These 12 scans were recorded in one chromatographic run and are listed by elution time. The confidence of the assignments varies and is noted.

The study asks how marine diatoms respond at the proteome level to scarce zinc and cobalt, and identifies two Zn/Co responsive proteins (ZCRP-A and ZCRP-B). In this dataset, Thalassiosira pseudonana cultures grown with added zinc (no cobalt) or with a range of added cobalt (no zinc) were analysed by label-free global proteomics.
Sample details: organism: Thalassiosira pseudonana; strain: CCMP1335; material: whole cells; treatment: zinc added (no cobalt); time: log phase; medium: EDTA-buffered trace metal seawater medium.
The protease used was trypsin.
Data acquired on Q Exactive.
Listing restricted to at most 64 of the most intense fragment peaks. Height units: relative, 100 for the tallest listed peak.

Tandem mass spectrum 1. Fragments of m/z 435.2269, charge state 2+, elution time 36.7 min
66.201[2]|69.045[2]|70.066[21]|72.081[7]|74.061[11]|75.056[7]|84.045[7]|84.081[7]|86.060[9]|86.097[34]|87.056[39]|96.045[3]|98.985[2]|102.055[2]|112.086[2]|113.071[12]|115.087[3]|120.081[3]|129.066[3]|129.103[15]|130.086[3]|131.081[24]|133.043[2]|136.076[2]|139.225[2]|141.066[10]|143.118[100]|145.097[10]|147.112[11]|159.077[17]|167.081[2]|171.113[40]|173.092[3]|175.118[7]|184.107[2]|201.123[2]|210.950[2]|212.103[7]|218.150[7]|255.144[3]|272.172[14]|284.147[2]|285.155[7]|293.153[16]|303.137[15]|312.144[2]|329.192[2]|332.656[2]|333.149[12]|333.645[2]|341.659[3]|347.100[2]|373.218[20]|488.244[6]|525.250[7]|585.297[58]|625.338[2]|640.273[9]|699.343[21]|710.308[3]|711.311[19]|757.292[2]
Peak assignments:
175.118: y1
272.172: y2
373.218: y3
488.244: y4
585.297: y5
293.153: y5^2
699.343: y6
171.113: b2
285.155: b3
255.144: y2-NH3
284.147: y5-H2O^2
341.659: y6-NH3^2
143.118: a2
184.107: internal-NP-CO
212.103: internal-NP
70.066: Imm-P
74.061: Imm-T
86.097: Imm-L/I
87.056: Imm-N
112.086: Imm-R-NH3
Sequence: GINPDTPR [firm]
Backbone bonds with an ion: 6 of 7; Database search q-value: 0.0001; Stretches of unproven order: G1-I2

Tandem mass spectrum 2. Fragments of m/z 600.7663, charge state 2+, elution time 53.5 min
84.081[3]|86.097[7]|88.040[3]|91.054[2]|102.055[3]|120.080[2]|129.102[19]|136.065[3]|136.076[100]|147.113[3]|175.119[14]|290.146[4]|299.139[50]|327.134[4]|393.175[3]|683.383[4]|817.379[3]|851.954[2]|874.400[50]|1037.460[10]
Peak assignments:
175.119: y1
290.146: y2
817.379: y7
874.400: y8
1037.460: y9
327.134: b2
299.139: a2
86.097: Imm-L/I
88.040: Imm-D
102.055: Imm-E
136.076: Imm-Y
Sequence: YYGGNENIDR [firm]
Backbone bonds with an ion: 5 of 9; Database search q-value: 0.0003; Stretches of unproven order: G4-I8

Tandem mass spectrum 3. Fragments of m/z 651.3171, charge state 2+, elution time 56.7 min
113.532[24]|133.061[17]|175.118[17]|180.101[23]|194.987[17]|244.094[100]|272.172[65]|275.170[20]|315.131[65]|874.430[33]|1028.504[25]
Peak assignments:
275.170: y2
874.430: y8
244.094: b2
315.131: b3
Sequence: DQALDGQDAIQK [good]
Backbone bonds with an ion: 4 of 11; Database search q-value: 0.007; Stretches of unproven order: D1-Q2, D5-I10, Q11-K12

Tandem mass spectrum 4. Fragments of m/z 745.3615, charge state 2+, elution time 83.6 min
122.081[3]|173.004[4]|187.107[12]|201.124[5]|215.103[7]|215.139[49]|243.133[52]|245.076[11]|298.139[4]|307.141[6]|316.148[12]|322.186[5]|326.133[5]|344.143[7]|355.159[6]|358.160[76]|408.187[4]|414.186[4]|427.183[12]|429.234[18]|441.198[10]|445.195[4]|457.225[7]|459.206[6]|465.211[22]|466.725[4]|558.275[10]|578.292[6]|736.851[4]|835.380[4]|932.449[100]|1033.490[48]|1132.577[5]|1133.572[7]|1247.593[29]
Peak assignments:
307.141: y2
408.187: y3
465.211: y4
578.292: y5
932.449: y8
466.725: y8^2
1033.490: y9
1132.577: y10
1247.593: y11
243.133: b2
358.160: b3
457.225: b4
558.275: b5
215.139: a2
429.234: a4
736.851: parent-NH3^2
187.107: internal-DV-CO
201.124: internal-VT
215.103: internal-DV
245.076: internal-ED
298.139: internal-DVT-H2O
316.148: internal-DVT
326.133: internal-EDV-H2O
344.143: internal-EDV
355.159: internal-PEQ
445.195: internal-EDVT
1133.572: y10 13C
Sequence: IEDVTPEQLGTC(+57.02)K [firm]
Backbone bonds with an ion: 8 of 12; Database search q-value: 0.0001; Stretches of unproven order: I1-E2, P6-Q8, C12-K13

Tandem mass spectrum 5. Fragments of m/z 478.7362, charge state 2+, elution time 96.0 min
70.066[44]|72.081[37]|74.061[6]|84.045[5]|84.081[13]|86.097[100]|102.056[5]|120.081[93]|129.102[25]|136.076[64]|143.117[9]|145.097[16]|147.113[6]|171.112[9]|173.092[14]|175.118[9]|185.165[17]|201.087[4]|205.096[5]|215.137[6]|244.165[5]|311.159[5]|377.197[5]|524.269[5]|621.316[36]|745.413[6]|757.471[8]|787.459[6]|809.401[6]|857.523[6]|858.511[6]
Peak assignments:
175.118: y1
377.197: y3
524.269: y4
621.316: y5
311.159: y5^2
173.092: b2
74.061: a1
145.097: a2
70.066: Imm-P
120.081: Imm-F
136.076: Imm-Y
Sequence: TAYPFMAR [firm]
Backbone bonds with an ion: 5 of 7; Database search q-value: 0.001; Stretches of unproven order: T1-A2, M6-A7

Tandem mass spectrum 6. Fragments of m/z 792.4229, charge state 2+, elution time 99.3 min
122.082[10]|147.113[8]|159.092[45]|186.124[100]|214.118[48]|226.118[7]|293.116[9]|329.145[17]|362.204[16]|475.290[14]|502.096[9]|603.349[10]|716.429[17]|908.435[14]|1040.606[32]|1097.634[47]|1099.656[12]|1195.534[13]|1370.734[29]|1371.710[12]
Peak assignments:
147.113: y1
362.204: y3
475.290: y4
603.349: y5
716.429: y6
1040.606: y9
1097.634: y10
1370.734: y13
214.118: b2
329.145: b3
186.124: a2
226.118: internal-PQ
Sequence: NVDSAGPQVLQINTK [firm]
Backbone bonds with an ion: 9 of 14; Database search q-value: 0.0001; Stretches of unproven order: N1-V2, S4-A5, P7-V9, N13-T14

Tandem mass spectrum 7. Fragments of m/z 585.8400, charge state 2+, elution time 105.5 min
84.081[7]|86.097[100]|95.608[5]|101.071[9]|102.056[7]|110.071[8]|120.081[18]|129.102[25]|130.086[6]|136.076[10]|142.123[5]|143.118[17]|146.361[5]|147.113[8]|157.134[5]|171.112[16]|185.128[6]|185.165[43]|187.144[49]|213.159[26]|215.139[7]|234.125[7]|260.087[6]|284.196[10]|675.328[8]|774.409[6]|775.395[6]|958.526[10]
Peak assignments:
147.113: y1
675.328: y7
774.409: y8
958.526: y10
213.159: b2
284.196: b3
129.102: y1-H2O
130.086: y1-NH3
185.165: a2
143.118: internal-VA-CO
157.134: internal-AL-CO
171.112: internal-VA
185.128: internal-AL
84.081: Imm-K-NH3
86.097: Imm-L/I
102.056: Imm-E
Sequence: IVALVEDVGGAK [good]
Backbone bonds with an ion: 5 of 11; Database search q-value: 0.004; Stretches of unproven order: I1-V2, E6-A11

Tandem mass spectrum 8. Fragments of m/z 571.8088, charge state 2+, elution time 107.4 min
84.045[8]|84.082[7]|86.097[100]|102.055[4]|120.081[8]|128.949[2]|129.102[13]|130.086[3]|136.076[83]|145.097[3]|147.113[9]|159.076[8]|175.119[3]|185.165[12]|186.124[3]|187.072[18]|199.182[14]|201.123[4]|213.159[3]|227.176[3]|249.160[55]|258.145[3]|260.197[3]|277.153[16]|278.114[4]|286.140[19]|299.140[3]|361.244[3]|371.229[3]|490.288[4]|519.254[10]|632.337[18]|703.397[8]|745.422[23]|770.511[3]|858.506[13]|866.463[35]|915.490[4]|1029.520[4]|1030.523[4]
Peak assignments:
147.113: y1
260.197: y2
361.244: y3
490.288: y4
703.397: y6
866.463: y7
1029.520: y8
277.153: b2
129.102: y1-H2O
130.086: y1-NH3
249.160: a2
278.114: internal-YN
84.045: Imm-E-H2O
84.082: Imm-K-NH3
86.097: Imm-L/I
102.055: Imm-E
136.076: Imm-Y
1030.523: y8 13C
Sequence: LYYNVETLK [firm]
Backbone bonds with an ion: 7 of 8; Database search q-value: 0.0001; Stretches of unproven order: N4-V5

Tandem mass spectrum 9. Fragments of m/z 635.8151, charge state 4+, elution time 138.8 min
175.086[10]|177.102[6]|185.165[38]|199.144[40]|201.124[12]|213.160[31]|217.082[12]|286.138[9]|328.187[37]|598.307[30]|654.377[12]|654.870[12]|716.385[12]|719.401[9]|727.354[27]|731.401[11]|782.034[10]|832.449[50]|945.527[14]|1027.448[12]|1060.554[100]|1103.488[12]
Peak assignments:
598.307: y6
727.354: y7
286.138: y8^3
1027.448: y10
199.144: b2
Sequence: VVVDTLRPEEFDLGNEEGTGHAR [tentative]

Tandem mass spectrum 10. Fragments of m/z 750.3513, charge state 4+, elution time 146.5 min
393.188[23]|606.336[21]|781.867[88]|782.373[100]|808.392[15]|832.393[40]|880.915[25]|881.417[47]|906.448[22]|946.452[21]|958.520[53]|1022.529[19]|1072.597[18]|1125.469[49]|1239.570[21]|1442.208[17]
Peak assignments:
606.336: y5
808.392: y7
781.867: y14^2
832.393: y15^2
880.915: y16^2
1125.469: b9
1239.570: y22-NH3^2
782.373: y14^2 13C
881.417: y16^2 13C
Sequence: YPDKYDVDELPTPGQTYAHSDGFVQR [good]
Backbone bonds with an ion: 6 of 25; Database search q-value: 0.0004; Stretches of unproven order: Y1-E9, P13-H19, S20-D21, G22-R26

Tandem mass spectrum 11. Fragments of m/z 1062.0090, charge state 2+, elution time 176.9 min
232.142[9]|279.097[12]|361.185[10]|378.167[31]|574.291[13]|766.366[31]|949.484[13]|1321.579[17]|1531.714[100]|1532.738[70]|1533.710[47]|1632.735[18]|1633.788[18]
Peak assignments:
232.142: y2
1321.579: y12
1531.714: y14
766.366: y14^2
1632.735: y15
279.097: b2
378.167: b3
574.291: b5-H2O
Sequence: YDVLTPLAQC(+57.02)LTQESGDGR [good]
Backbone bonds with an ion: 6 of 18; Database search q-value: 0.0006; Stretches of unproven order: Y1-D2, P6-L7, A8-D17, G18-R19

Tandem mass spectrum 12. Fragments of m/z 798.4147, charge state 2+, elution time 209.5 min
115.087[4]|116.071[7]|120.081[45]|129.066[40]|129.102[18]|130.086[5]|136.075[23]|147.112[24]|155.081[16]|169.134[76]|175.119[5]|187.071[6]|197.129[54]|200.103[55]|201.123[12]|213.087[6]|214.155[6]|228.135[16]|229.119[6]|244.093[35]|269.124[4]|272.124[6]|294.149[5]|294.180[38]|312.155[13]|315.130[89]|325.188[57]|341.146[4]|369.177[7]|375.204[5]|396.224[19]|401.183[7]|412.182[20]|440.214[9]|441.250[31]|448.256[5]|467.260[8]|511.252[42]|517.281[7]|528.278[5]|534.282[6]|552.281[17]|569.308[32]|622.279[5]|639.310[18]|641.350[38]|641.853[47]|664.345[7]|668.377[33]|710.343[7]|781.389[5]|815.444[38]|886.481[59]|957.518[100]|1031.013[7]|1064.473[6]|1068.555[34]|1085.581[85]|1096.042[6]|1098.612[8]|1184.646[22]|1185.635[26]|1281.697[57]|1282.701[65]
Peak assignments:
147.112: y1
294.180: y2
441.250: y3
569.308: y4
668.377: y5
815.444: y6
886.481: y7
957.518: y8
1085.581: y9
1184.646: y10
1281.697: y11
641.350: y11^2
129.066: b2
200.103: b3
315.130: b4
412.182: b5
511.252: b6
639.310: b7
710.343: b8
781.389: b9
129.102: y1-H2O
130.086: y1-NH3
552.281: y4-NH3
1068.555: y9-NH3
622.279: b7-NH3
169.134: internal-PV-CO
187.071: internal-AD
197.129: internal-PV
213.087: internal-DP
228.135: internal-VQ
244.093: internal-GAD
312.155: internal-DPV
325.188: internal-PVQ
341.146: internal-GADP
375.204: internal-FVQ
396.224: internal-PVQA
440.214: internal-DPVQ
467.260: internal-PVQAA
120.081: Imm-F
641.853: y11^2 13C
1282.701: y11 13C
Sequence: AGADPVQAAFVQFFK [firm]
Backbone bonds with an ion: 13 of 14; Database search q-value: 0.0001; Stretches of unproven order: A1-G2